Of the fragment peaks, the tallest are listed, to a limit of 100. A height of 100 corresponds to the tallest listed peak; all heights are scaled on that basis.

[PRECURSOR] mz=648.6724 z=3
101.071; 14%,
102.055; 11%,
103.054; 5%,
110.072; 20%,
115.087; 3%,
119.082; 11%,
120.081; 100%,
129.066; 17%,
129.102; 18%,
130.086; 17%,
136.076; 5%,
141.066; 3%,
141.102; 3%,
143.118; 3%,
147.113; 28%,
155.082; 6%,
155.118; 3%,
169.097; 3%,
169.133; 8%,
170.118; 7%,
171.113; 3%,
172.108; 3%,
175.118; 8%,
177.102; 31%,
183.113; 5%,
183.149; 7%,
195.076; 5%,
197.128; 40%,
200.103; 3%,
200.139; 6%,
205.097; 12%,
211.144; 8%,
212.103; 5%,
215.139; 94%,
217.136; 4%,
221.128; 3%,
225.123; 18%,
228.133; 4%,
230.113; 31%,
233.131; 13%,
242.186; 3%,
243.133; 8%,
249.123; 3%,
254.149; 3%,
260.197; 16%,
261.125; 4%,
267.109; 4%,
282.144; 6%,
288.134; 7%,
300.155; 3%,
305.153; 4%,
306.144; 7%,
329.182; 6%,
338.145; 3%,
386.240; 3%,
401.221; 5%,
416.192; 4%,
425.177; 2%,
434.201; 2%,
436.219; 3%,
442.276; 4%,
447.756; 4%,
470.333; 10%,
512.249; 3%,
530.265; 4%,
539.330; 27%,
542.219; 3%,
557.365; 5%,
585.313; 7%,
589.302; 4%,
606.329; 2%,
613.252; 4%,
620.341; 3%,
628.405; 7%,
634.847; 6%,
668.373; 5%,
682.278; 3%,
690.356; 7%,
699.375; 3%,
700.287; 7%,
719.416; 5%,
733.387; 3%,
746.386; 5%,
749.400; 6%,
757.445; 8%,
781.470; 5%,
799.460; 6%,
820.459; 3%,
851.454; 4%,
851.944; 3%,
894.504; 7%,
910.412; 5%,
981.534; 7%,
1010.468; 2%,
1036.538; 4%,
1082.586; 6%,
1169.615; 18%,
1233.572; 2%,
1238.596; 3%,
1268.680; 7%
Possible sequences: {"EIGFTQVSTSHEASPLIK": "99%"}
Calculated mass: 1943.0000 Da
Error: -2.4 ppm
Intensity explained: 67%
Cleavages seen: 14 of 17
Protein match: Hydantoinase B/oxoprolinase (L490_2794, A0ABR4RJK1)
Organism: Bordetella bronchiseptica
Neutral mass: 1942.995 Da
Peak identities:
| m/z | ion |
|---|---|
| 147.113 | y1 +K |
| 260.197 | y2 +I |
| 470.333 | y4 +PL |
| 557.365 | y5 +S |
| 628.405 | y6 +A |
| 757.445 | y7 +E |
| 894.504 | y8 +H |
| 447.756 | y8^2+ |
| 981.534 | y9 +S |
| 1082.586 | y10 +T |
| 1169.615 | y11 +S |
| 585.313 | y11^2+ |
| 1268.680 | y12 +V |
| 634.847 | y12^2+ |
| 749.400 | y14^2+ +TQ |
| 243.133 | b2 +EI |
| 300.155 | b3 +G |
| 129.102 | y1-18 |
| 130.086 | y1-17 |
| 242.186 | y2-18 |
| 690.356 | y13-17^2+ |
| 225.123 | b2-18 |
| 282.144 | b3-18 |
| 530.265 | b5-18 |
| 102.055 | a1 |
| 215.139 | a2 |
| 143.118 | int. IG-28 |
| 171.113 | int. IG |
| 177.102 | int. GF-28 |
| 183.149 | int. PL-28 |
| 200.139 | int. QV-28 |
| 205.097 | int. GF |
| 211.144 | int. PL |
| 212.103 | int. TQ-18 |
| 221.128 | int. FT-28 |
| 228.133 | int. QV |
| 230.113 | int. TQ |
| 249.123 | int. FT |
| 267.109 | int. HE |
| 288.134 | int. GFT-18 |
| 306.144 | int. GFT |
| 329.182 | int. TQV |
| 338.145 | int. HEA |
| 425.177 | int. SHEA |
| 434.201 | int. GFTQ |
| 101.071 | imm Q |
| 110.072 | imm H |
| 120.081 | imm F |
Further peaks fit a co-eluting peptide: M(+15.99)LDTTVALMSAK, charge 2, m/z 648.83; its peaks: b2 261.125, y4 436.219, y6 620.341, y7 719.416, y8 820.459, y10 1036.538

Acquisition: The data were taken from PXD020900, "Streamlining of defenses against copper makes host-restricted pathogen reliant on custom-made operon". The biological source of the sample is Bordetella bronchiseptica. The study examines how Bordetella species cope with copper excess. Bacteria grown in Stainer-Scholte medium with or without 2 mM CuSO4 were analysed by shotgun proteomics of soluble and insoluble fractions to find copper-induced proteins. Digestion was done with trypsin. For these measurements the instrument was Q Exactive.